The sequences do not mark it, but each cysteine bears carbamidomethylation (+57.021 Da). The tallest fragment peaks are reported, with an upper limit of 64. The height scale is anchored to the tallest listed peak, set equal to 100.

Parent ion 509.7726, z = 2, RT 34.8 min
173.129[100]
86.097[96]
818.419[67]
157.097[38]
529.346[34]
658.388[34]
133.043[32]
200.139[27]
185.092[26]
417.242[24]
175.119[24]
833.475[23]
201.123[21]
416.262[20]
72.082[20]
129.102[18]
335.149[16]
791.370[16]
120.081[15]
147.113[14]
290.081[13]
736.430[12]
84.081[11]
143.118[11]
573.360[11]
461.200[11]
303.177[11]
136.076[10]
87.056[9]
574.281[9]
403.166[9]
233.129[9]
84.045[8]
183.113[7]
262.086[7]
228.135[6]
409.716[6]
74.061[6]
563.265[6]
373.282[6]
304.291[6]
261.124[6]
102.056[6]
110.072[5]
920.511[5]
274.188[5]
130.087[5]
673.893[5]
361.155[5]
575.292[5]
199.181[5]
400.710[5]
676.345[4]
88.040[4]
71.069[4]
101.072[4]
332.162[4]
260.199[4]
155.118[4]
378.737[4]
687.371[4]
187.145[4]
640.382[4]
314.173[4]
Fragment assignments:
y1 +R	175.12
y2 +Q	303.18
y3 +L	416.26
y4 +L	529.35
y5 +E	658.39
y6 +C	818.42
y6^2	409.72
b2 +SL	201.12
b3 +C	361.16
y5-18	640.38
y6-18^2	400.71
b2-18	183.11
a2	173.13
internal CE-28	262.09
internal CE	290.08
internal LCE	403.17
imm(E-18)	84.05
imm(L/I)	86.10
imm(Q)	101.07
imm(E)	102.06
imm(C(cam))	133.04
Proposed peptide: SLCELLQR - 99%
PTMs: only the fixed ones
Elemental formula: C42H75N13O14S
Calculated mass: 1017.5277 Da
Precursor mass error: +2.9 ppm
Bonds covered: 6 of 7
Taxon: Toxoplasma gondii
Neutral mass: 1017.531 Da

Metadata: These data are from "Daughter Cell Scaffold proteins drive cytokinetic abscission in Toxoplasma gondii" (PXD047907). The origin of the sample is Toxoplasma gondii GT1. Conditions of this sample: material: tachyzoites. The protease used was trypsin. The measurements were made on Q Exactive.